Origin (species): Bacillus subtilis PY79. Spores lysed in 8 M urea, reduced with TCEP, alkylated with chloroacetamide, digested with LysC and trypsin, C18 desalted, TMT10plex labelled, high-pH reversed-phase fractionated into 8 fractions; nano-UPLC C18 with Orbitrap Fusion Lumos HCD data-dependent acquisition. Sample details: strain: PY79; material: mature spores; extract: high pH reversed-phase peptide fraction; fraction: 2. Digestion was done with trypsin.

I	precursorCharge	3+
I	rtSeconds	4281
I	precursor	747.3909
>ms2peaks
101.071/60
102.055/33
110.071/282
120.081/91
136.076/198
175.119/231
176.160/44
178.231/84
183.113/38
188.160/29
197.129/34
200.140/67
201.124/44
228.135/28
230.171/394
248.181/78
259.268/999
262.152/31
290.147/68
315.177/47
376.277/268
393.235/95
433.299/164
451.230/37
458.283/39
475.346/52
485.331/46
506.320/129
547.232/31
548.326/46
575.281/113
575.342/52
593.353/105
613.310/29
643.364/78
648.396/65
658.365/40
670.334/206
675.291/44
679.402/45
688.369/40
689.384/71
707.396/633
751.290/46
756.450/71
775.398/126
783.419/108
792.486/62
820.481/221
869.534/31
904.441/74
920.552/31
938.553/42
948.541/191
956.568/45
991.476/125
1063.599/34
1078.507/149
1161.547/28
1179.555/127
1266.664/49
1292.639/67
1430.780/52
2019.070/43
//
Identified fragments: {"707.396": "b4", "230.171": "intact tag", "175.119": "y1", "820.481": "b5", "136.076": "imm Y", "948.541": "b6", "1078.507": "y10", "506.320": "b2", "1179.555": "y11", "775.398": "y7", "991.476": "y9", "575.281": "y5", "593.353": "b3", "393.235": "b1", "904.441": "y8", "689.384": "b4-H2O", "290.147": "y2", "1292.639": "y12", "200.140": "internal NI-CO", "792.486": "a5", "101.071": "imm Q", "575.342": "b3-H2O", "679.402": "a4", "201.124": "internal IS", "688.369": "y6", "183.113": "internal IS-H2O", "102.055": "imm E", "1161.547": "y11-H2O", "228.135": "internal NI"}
Match: [+229.1629]-YISNIQITSSESLGVEDR, 99%
PTMs: a TMT 6/10/11-plex tag on the N-terminus
Mass error: -1.2 ppm
Intensity explained: 51%
Precursor neutral mass: 2239.151 Da
Residues whose order the peaks leave open: G14-E16